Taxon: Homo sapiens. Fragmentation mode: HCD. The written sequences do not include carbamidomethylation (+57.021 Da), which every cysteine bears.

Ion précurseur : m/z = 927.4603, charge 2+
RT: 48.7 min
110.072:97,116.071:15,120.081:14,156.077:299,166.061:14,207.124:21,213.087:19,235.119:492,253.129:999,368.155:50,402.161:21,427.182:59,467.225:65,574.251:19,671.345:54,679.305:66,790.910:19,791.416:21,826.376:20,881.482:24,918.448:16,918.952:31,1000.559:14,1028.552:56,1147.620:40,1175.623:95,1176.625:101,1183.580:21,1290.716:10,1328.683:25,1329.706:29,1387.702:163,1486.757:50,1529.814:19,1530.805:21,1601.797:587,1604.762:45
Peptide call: SADQIRPIFFPDVDPH, near certain
Chemical formula: C85H124N22O25 | Monoisotopic mass: 1852.9108 Da | Mass error: -2.6 ppm | Explained intensity: 94% | Taxon: Homo sapiens | Measured neutral mass: 1852.906 Da
Labelled peaks: 110.072 imm(H), 120.081 imm(F), 156.077 y1, 213.087 internal-PD, 235.119 y2-H2O, 253.129 y2, 368.155 y3, 402.161 b4, 427.182 internal-PDVD, 467.225 y4, 671.345 b6, 679.305 y6, 790.910 y13 2+, 791.416 y13 2+ iso1, 826.376 y7, 881.482 b8, 918.448 precursor-H2O 2+, 918.952 precursor-NH3 2+, 1000.559 a9, 1028.552 b9, 1147.620 a10, 1175.623 b10, 1176.625 b10 iso1, 1183.580 y10, 1387.702 b12, 1486.757 b13, 1601.797 b14